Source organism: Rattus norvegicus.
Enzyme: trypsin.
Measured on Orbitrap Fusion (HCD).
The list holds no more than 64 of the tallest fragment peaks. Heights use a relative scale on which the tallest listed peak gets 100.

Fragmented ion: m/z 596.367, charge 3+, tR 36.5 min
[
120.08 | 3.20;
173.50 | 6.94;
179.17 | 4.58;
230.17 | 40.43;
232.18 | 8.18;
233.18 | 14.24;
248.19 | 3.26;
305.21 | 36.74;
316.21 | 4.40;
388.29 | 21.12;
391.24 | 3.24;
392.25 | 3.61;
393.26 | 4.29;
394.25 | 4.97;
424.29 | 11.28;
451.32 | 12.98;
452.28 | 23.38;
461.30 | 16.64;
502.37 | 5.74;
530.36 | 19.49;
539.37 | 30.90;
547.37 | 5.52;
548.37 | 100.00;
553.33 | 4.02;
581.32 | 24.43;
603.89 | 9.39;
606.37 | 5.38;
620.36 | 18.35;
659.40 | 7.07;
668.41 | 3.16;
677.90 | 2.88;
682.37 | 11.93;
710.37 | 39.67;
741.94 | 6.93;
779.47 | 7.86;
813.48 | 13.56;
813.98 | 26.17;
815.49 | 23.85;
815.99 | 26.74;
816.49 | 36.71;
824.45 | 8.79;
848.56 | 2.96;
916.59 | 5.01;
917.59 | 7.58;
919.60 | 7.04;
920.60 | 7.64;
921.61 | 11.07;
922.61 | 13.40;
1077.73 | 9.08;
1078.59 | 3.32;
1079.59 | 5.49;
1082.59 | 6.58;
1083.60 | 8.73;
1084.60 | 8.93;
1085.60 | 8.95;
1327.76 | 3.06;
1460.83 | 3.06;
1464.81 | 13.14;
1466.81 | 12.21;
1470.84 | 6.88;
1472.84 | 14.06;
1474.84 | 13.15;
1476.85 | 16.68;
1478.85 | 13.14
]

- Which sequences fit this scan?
  [TMTpro]-FEEK[TMTpro]PPK[TMTpro] [fairly high]; or [TMTpro]-FEEPK[TMTpro]PK[TMTpro] [very low]

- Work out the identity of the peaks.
  - y2, 548.37
- b3, 710.37
- cleaved tag, 305.21
- y4(2+), 539.37
- b2, 581.32
- b1, 452.28
- y2-18, 530.36
- b5(2+), 620.36
- y1, 451.32
- a3, 682.37
- a1, 424.29
- y5(2+), 603.89
- y4, 1077.73
- y6-18(2+), 659.40
- a2, 553.33
- immonium F, 120.08
- y6(2+), 668.41